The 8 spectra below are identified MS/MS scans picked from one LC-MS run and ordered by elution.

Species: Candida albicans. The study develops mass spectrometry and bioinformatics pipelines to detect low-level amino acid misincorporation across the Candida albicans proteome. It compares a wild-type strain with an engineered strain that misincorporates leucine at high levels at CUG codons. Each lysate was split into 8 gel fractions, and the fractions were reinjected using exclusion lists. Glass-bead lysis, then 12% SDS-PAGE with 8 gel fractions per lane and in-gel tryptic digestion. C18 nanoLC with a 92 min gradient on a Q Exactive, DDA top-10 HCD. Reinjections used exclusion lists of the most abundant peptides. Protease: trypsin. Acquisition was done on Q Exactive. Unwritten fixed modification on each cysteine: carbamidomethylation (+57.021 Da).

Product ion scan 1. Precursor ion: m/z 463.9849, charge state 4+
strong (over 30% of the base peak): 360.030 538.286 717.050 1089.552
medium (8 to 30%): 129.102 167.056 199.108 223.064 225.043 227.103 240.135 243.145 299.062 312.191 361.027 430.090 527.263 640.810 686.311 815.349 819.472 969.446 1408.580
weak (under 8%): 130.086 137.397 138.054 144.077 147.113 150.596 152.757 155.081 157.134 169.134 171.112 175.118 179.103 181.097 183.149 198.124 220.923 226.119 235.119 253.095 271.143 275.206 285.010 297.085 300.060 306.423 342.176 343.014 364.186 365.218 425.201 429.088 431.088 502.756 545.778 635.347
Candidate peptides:
  LPTPEPEPEKESDEKK: 90%
Share of listed intensity explained: 32%
Cleavages seen: 6 of 15
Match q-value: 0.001
Fragment matches: 129.102 [y1-18], 130.086 [y1-17], 147.113 [y1], 183.149 [a2], 275.206 [y2], 312.191 [b3], 425.201 [internal-PTPE], 538.286 [b5], 635.347 [b6], 1089.552 [y9]

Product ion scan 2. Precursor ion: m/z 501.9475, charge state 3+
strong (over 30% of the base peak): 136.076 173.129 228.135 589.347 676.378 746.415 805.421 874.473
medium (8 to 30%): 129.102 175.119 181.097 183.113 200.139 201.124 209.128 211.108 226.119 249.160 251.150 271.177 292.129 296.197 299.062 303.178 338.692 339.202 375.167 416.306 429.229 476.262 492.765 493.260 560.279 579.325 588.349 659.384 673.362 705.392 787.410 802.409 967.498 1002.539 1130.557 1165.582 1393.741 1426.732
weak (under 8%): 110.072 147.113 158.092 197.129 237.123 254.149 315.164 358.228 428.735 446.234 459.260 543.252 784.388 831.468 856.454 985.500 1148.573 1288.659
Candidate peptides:
  IHPQIIELNNQGK: 90%
Share of listed intensity explained: 16%
Cleavages seen: 8 of 12
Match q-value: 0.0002
Fragment matches: 110.072 [imm. H], 129.102 [y1-18], 147.113 [y1], 251.150 [b2], 315.164 [y3-17], 446.234 [y4], 476.262 [b4], 543.252 [y5-17], 560.279 [y5], 589.347 [b5], 673.362 [y6], 784.388 [y7-18], 802.409 [y7], 831.468 [b7]
Further peaks fit a co-eluting peptide: LNIYQQSAGDLKR (3+, m/z 502.61): 175.119 [y1], 228.135 [b2], 588.349 [y5], 659.384 [y6], 746.415 [y7], 874.473 [y8], 1002.539 [y9]

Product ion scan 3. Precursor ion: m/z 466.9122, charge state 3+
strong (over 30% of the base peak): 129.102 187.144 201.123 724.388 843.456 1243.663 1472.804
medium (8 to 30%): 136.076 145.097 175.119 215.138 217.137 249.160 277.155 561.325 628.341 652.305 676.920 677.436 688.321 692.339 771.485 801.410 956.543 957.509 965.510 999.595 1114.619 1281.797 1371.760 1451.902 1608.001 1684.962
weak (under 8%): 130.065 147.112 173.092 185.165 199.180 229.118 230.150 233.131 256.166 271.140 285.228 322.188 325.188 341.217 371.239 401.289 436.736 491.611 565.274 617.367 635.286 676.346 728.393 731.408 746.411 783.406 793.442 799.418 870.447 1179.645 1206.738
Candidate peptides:
  DIVNGVLTSDTHK: 90%
Share of listed intensity explained: 17%
Cleavages seen: 5 of 12
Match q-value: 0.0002
Fragment matches: 129.102 [y1-18], 147.112 [y1], 201.123 [a2], 229.118 [b2], 688.321 [y6], 783.406 [y7-18], 801.410 [y7], 957.509 [y9]

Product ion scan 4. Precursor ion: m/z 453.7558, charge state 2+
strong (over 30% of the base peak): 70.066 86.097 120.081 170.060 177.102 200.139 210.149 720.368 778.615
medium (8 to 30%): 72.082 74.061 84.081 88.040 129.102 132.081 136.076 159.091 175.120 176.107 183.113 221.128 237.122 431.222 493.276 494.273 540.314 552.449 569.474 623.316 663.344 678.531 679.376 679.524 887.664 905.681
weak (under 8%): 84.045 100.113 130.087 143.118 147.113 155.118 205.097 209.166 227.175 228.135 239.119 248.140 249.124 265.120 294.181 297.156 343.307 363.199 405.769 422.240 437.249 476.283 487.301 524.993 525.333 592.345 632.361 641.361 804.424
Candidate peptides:
  NLSVAGAFK: 99%
Share of listed intensity explained: 31%
Cleavages seen: 6 of 8
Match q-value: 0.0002
Fragment matches: 72.082 [imm. V], 84.081 [imm. K-17], 86.097 [imm. L/I], 120.081 [imm. F], 129.102 [y1-18], 130.087 [y1-17], 147.113 [y1], 200.139 [a2], 228.135 [b2], 294.181 [y2], 297.156 [b3-18], 422.240 [y4], 493.276 [y5], 592.345 [y6], 679.376 [y7]

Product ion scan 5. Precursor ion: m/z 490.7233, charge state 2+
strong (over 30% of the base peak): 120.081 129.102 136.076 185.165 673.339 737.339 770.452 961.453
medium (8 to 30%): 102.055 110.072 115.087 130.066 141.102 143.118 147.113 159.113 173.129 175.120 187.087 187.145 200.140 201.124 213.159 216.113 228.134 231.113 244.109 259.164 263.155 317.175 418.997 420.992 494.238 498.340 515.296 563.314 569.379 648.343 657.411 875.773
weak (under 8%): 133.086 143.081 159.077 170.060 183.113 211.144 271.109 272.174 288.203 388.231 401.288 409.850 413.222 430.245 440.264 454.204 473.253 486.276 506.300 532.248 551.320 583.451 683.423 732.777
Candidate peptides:
  GWGWTM(ox)AR: 90%
Share of listed intensity explained: 18%
Cleavages seen: 3 of 7
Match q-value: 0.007
Fragment matches: 175.120 [y1], 216.113 [a2], 244.109 [b2], 494.238 [y4], 673.339 [y6-64], 737.339 [y6]

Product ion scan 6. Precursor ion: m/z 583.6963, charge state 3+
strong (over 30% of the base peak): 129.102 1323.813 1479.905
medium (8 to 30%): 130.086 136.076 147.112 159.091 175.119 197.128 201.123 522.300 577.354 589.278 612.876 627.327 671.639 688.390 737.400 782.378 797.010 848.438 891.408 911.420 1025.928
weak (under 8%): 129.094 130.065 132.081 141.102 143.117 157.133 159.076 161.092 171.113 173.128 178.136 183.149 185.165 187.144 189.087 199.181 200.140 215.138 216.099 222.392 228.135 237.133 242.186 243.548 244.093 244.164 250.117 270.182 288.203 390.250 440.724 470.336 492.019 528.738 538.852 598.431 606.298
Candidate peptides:
  GVIGVVAGGGRIDKPLLK: 99%
Share of listed intensity explained: 46%
Cleavages seen: 8 of 17
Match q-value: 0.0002
Fragment matches: 129.102 [a2], 130.086 [y1-17], 143.117 [internal-IG-28], 147.112 [y1], 171.113 [internal-IG], 187.144 [y3^2], 228.135 [internal-VAG], 242.186 [a3], 270.182 [b3], 470.336 [y4], 577.354 [y11^2], 598.431 [y5], 612.876 [y12^2], 1323.813 [y13], 1479.905 [y15]

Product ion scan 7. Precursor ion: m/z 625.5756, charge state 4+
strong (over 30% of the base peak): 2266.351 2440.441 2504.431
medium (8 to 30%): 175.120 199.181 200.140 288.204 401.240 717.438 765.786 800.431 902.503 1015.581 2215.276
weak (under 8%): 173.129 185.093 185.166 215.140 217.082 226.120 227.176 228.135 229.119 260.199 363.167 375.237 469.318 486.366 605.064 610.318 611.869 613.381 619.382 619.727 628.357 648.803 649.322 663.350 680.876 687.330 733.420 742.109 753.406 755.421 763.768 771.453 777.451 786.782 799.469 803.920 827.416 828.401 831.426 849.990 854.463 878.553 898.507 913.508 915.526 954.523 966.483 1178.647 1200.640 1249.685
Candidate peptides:
  FKVETPEQYQAYLEELKDIR: 90%
Share of listed intensity explained: 12%
Cleavages seen: 8 of 19
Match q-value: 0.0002
Fragment matches: 175.120 [y1], 288.204 [y2], 375.237 [b3], 831.426 [b7], 902.503 [y7], 1015.581 [y8], 1178.647 [y9], 1249.685 [y10]

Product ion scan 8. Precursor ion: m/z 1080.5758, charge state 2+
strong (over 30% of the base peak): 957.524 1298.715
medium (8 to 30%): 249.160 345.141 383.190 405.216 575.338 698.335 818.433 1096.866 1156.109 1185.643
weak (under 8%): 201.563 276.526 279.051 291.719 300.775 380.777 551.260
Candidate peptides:
  YIQTDQILDIPEGVTVDIK: 90%
Share of listed intensity explained: 68%
Cleavages seen: 5 of 18
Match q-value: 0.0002
Fragment matches: 249.160 [a2], 345.141 [internal-QTD], 383.190 [internal-PEGV], 405.216 [b3], 575.338 [y5], 957.524 [y9], 1185.643 [y11], 1298.715 [y12]